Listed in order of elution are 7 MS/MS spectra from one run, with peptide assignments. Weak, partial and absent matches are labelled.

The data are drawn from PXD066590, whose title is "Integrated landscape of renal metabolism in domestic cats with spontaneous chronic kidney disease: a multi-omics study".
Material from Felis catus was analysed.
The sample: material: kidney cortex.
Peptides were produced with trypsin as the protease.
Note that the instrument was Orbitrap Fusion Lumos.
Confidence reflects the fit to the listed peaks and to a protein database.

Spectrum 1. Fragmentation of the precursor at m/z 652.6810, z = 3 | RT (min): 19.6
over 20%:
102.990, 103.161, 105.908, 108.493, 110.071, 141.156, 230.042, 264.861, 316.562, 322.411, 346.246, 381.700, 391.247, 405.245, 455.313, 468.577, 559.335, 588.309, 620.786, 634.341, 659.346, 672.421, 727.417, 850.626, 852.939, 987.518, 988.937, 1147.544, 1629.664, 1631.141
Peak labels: y6+ 588.31 | y7+ 659.35 | y10+ 987.52 | y11+ 1147.54 | b3+ 559.34 | b4+ 672.42 | b5++ 405.25 | immonium H 110.07
Hits:
1. (tmt)-KSNIHC(cam)NTIAPTAGSR (low)
2. K(tmt)SNIHC(cam)NTIAPTAGSR (low)
Observed mass: 1955.021 Da

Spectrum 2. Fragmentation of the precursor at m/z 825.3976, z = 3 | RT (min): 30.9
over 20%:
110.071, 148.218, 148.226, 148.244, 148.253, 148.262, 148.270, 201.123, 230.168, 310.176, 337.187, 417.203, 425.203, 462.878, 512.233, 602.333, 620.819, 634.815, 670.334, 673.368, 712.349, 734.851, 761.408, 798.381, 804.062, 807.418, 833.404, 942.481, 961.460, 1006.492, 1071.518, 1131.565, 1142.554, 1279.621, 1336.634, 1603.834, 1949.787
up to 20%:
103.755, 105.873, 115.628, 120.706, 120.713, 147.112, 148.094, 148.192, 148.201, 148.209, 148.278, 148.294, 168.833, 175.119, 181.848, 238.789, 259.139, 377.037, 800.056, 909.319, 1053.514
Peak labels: y1+ 175.12 | b3+ 602.33 | b4+ 673.37 | b4++ 337.19 | b5+ 833.40 | b5++ 417.20 | b6+ 961.46 | b8+ 1131.57 | b9++ 634.82 | b10++ 670.33 | b11++ 734.85 | y2-NH3+ 259.14 | y9-CH4SO+ 942.48 | y10-CH4SO+ 1071.52 | y11-CH4SO+ 1142.55 | y12-CH4SO+ 1279.62 | y13-CH4SO+ 1336.63 | precursor-CH4SO+++ 804.06 | immonium H 110.07 | cleaved tag 230.17
Hits:
1. K(tmt)EDAC(cam)QLGHAEGPC(cam)LGM(ox)VTR (medium)
2. (tmt)-KEDAC(cam)QLGHAEGPC(cam)LGM(ox)VTR (very low)
Observed mass: 2473.171 Da

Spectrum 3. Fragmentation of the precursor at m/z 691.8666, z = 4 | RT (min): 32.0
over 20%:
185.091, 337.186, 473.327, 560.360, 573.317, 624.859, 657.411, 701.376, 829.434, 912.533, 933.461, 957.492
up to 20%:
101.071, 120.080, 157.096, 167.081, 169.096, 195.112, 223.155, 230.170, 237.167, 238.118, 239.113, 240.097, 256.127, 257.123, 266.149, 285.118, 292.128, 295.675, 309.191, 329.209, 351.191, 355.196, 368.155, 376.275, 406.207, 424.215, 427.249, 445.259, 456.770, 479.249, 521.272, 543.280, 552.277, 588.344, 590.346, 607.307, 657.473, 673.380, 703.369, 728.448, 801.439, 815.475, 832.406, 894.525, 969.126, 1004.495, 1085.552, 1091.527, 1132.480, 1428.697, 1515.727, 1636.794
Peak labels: y1+ 376.28 | y2+ 473.33 | y2++ 237.17 | y3+ 560.36 | y4+ 657.41 | y4++ 329.21 | b15+ 1636.79 | internal-PGSL 355.20 | cleaved tag 230.17
Hits:
1. (tmt)-DHAGEPGSLRAGSGDM(ox)LLPPSPK(tmt) isolated at M+1 (low)
2. (tmt)-DHAGEP(ox)GSLRAGSGDMLLPPSPK(tmt) isolated at M+1 (very low)
Observed mass: 2763.437 Da (M+1 peak)

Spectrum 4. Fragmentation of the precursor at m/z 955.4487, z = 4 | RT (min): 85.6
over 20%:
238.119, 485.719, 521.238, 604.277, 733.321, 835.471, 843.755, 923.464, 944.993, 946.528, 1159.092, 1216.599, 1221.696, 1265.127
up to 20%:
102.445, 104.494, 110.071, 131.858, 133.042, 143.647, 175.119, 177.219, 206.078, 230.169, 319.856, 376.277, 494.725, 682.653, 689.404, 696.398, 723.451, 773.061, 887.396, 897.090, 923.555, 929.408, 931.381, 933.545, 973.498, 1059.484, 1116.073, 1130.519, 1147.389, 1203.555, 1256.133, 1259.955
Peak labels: y1+ 175.12 | y7+ 835.47 | y14++ 944.99 | y18++ 1159.09 | y18+++ 773.06 | y19++ 1216.60 | y20++ 1265.13 | y20+++ 843.76 | y21+++ 897.09 | b4+ 604.28 | b5+ 733.32 | b7+ 887.40 | b9+ 1059.48 | b10+ 1130.52 | y20-H2O++ 1256.13 | immonium H 110.07 | immonium C(cam) 133.04 | cleaved tag 230.17
Hits:
1. (tmt)-DGSDEPGTAAC(cam)PN(deam)GSFHC(cam)TNTGYK(tmt)PLYISSR (fairly high)
Modified residues: a TMT 6/10/11-plex tag on the N-terminus, carbamidomethylation on C11, deamidation on N13, carbamidomethylation on C18 and a TMT 6/10/11-plex tag on K24
Molecular formula: C157[13C]8H250N42[15N]2O56S2
Observed mass: 3817.766 Da

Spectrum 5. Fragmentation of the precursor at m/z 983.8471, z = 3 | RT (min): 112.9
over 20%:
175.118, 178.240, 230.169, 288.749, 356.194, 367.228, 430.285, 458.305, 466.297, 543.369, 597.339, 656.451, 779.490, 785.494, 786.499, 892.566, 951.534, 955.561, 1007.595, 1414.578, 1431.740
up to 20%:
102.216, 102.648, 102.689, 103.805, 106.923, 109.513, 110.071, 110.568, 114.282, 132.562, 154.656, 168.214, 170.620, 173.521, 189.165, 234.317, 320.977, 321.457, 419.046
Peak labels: y1+ 175.12 | y4+ 458.31 | y7+ 779.49 | y8+ 892.57 | y9+ 1007.60 | b1+ 367.23 | b2+ 466.30 | b3+ 597.34 | b4++ 356.19 | immonium H 110.07 | cleaved tag 230.17
Hits:
1. (tmt)-HVMNLESVNTYEGTHDIHALILGR isolated at M+1 (fairly high)
Modified residues: a TMT 6/10/11-plex tag on the N-terminus
Molecular formula: C126[13C]4H207N36[15N]O39S
Observed mass: 2948.519 Da (M+1 peak)

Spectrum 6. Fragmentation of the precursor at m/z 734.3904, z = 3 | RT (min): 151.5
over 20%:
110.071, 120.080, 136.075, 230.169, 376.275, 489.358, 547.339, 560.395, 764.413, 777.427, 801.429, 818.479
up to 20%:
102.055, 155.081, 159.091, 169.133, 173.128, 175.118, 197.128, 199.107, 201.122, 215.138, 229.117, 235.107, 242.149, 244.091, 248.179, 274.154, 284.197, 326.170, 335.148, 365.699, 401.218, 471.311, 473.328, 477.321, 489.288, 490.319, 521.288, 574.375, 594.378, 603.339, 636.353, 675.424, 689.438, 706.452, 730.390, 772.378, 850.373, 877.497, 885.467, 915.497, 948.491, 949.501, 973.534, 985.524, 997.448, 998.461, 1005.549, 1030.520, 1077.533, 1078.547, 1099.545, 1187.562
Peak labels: y1+ 376.28 | y2+ 489.36 | y3+ 560.40 | y4+ 689.44 | y5+ 818.48 | b3+ 284.20 | b11+ 1187.56 | internal-PVE 326.17 | immonium E 102.06 | cleaved tag 230.17
Hits:
1. LGILDEMVNSDPVEEAIK(tmt) (fairly high)
Modified residues: a TMT 6/10/11-plex tag on K18
Molecular formula: C93[13C]4H162N21[15N]O33S
Observed mass: 2200.149 Da

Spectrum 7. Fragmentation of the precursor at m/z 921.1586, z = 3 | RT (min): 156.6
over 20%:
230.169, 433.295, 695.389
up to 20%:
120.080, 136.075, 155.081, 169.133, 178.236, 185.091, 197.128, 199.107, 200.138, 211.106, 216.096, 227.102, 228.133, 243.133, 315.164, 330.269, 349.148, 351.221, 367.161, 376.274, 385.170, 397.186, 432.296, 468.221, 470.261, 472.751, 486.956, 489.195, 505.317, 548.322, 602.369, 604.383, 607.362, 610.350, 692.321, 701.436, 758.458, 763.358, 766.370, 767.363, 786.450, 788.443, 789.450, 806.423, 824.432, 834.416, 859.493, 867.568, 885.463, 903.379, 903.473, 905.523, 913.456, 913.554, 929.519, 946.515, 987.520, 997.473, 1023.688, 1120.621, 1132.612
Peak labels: y1+ 376.27 | y2+ 505.32 | y3+ 604.38 | y4+ 701.44 | y4++ 351.22 | y5+ 758.46 | y6+ 905.52 | y8+ 1120.62 | b2+ 228.13 | b3+ 315.16 | b6+ 610.35 | b2-NH3+ 211.11 | a2+ 200.14 | immonium F 120.08 | cleaved tag 230.17
Hits:
1. NLSPVVSNELLEQAFSQFGPVEK(tmt) (fairly high)
Modified residues: a TMT 6/10/11-plex tag on K23
Molecular formula: C122[13C]4H198N29[15N]O39
Observed mass: 2760.454 Da